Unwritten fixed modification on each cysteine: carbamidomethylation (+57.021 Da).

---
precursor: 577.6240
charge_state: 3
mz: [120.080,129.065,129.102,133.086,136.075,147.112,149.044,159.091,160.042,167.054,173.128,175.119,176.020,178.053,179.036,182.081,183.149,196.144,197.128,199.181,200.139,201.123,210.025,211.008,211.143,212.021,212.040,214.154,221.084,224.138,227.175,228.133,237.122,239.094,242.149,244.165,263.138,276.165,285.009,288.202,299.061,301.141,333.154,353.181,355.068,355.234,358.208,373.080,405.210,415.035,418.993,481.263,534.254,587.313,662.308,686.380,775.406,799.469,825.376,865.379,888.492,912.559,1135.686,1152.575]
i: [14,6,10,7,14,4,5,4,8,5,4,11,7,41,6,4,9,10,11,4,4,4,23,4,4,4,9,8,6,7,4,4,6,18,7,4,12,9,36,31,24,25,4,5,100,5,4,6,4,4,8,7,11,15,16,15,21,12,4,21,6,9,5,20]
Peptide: QLQDTQELLQEETR
Confidence: 90%
PTMs: none; Precursor mass error: +1.1 ppm; Matched intensity: 15%; Cleavages seen: 8 of 13; Observed mass: 1729.850 Da
Peak labels: {"y1 +R": 175.119, "y2 +T": 276.165, "y3 +E": 405.210, "y4 +E": 534.254, "y5 +Q": 662.308, "y6 +L": 775.406, "y7 +L": 888.492, "b2 +QL": 242.149, "b2-18": 224.138, "b3-17": 353.181, "b7-18": 825.376, "a2": 214.154}

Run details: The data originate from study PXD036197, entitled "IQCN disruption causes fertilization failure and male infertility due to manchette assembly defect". The material is from Mus musculus. Sample conditions: strain: C57BL/6J; material: testis; time: 8 weeks of age; extract: calmodulin immunoprecipitation eluate. Protein cleavage by trypsin. The instrument in this experiment was Q Exactive HF. Fragment m/z values are singly charged equivalents where a charge could be assigned, and as recorded otherwise.